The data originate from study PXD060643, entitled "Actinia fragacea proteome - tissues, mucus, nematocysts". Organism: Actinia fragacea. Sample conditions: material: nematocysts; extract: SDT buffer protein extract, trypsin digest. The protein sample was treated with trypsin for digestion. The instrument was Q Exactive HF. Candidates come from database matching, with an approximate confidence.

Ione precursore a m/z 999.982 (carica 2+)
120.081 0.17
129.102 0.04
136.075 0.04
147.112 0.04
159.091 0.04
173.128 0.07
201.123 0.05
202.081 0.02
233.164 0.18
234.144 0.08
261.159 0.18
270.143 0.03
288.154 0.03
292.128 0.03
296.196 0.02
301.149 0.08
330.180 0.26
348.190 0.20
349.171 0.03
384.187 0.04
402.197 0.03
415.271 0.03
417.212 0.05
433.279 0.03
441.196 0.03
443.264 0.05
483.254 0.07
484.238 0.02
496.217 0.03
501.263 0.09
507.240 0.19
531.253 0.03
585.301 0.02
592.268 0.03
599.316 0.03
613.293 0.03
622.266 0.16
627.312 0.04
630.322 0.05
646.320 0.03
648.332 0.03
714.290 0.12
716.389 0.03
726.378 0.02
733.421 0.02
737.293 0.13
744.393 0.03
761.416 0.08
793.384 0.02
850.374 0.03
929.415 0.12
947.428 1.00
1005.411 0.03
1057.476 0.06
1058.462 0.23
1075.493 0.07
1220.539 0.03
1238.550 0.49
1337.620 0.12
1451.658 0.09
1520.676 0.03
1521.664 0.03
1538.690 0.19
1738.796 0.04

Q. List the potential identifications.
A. FLSISNVYQPLDDGTDSK
Reliability: firm
Lower-ranked matches: -

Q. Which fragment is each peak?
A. 120.08 (F immonium) | 129.10 (y1-H2O) | 136.08 (Y immonium) | 147.11 (y1) | 173.13 (LS-CO internal) | 201.12 (LS internal) | 202.08 (SN internal) | 233.16 (a2) | 234.14 (y2) | 261.16 (b2) | 270.14 (SIS-H2O internal) | 288.15 (SIS internal) | 292.13 (YQ internal) | 301.15 (SNV internal) | 330.18 (b3-H2O) | 348.19 (b3) | 349.17 (y3) | 402.20 (SISN internal) | 441.20 (PLDD internal) | 443.26 (b4-H2O) | 507.24 (y5) | 622.27 (y6) | 733.42 (a7) | 737.29 (y7) | 744.39 (b7-NH3) | 761.42 (b7) | 850.37 (y8) | 929.42 (y9-H2O) | 947.43 (y9) | 1057.48 (y10-H2O) | 1058.46 (y10-NH3) | 1075.49 (y10) | 1220.54 (y11-H2O) | 1238.55 (y11) | 1337.62 (y12) | 1451.66 (y13) | 1520.68 (y14-H2O) | 1521.66 (y14-NH3) | 1538.69 (y14) | 1738.80 (y16)